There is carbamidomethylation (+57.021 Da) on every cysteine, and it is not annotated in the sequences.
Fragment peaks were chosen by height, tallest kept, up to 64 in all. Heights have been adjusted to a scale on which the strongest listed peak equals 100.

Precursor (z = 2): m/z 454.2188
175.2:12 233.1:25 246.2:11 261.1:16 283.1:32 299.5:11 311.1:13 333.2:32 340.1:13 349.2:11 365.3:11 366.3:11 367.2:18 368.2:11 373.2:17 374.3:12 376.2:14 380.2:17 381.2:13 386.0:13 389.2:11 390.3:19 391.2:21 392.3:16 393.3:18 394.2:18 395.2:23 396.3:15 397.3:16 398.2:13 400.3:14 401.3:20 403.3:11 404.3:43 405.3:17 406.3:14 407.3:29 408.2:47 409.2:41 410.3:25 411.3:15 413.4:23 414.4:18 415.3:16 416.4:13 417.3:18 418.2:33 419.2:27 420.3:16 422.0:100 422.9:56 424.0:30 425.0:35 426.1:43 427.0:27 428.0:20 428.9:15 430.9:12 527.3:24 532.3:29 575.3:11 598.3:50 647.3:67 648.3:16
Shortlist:
1. M[Oxidation]LDQASAR (confidence 90%)
PTMs: oxidation on M1; Formula: C35H62N12O14S; Monoisotopic mass: 906.4229 Da; Precursor mass error: +0.1 ppm; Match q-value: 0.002
Fragment ions: 175.2 y1 | 246.2 y2 | 333.2 y3 | 404.3 y4 | 532.3 y5 | 647.3 y6 | 261.1 b2 | 376.2 b3 | 575.3 b5 | 233.1 a2 | 648.3 y6 iso1

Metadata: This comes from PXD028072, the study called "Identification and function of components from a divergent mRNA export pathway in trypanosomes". Species of origin: Trypanosoma cruzi Dm28c. Conditions of this sample: strain: Dm28c; treatment: pull-down bait TcSub2. The digesting enzyme was trypsin. Data were collected on LTQ Orbitrap XL ETD. Fragments were measured at unit resolution, so match them within 0.5 m/z.